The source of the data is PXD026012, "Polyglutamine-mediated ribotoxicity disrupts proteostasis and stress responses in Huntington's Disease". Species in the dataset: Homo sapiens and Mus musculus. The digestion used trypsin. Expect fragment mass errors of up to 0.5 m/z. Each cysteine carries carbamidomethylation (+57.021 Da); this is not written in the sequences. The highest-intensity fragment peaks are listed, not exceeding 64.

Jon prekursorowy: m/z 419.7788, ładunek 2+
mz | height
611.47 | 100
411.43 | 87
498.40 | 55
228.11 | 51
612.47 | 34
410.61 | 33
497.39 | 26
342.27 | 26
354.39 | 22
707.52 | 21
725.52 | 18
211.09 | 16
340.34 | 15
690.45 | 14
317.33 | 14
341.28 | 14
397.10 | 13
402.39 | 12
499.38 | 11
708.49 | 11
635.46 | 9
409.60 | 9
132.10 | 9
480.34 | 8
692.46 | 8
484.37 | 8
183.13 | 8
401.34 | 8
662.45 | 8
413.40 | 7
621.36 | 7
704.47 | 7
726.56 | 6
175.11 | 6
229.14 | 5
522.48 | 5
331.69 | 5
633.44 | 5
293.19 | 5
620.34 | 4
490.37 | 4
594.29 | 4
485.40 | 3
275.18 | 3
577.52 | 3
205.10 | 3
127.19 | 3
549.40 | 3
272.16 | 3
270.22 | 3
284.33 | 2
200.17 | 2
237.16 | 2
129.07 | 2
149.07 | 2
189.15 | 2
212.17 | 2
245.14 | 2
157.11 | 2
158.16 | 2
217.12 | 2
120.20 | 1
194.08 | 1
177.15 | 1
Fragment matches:
m/z 132.10: y1
m/z 200.17: a2
m/z 211.09: b2-NH3
m/z 228.11: b2
m/z 341.28: b3
m/z 342.27: y3
m/z 410.61: prec-H2O^2
m/z 480.34: b4-NH3
m/z 497.39: b4
m/z 498.40: y4
m/z 499.38: y4 iso1
m/z 611.47: y5
m/z 612.47: y5 iso1
m/z 690.45: b6-NH3
m/z 707.52: b6
m/z 725.52: y6
m/z 726.56: y6 iso1
Best hit: LNIRPLL (confidence 99%)
Mods: none; Molecular formula: C39H71N11O9; Theoretical neutral mass: 837.5436 Da; Error: -0.7 ppm; Share of listed intensity explained: 57%; Backbone bonds with an ion: 5 of 6; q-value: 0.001; Measured neutral mass: 837.543 Da; Order taken from the database: P5-L6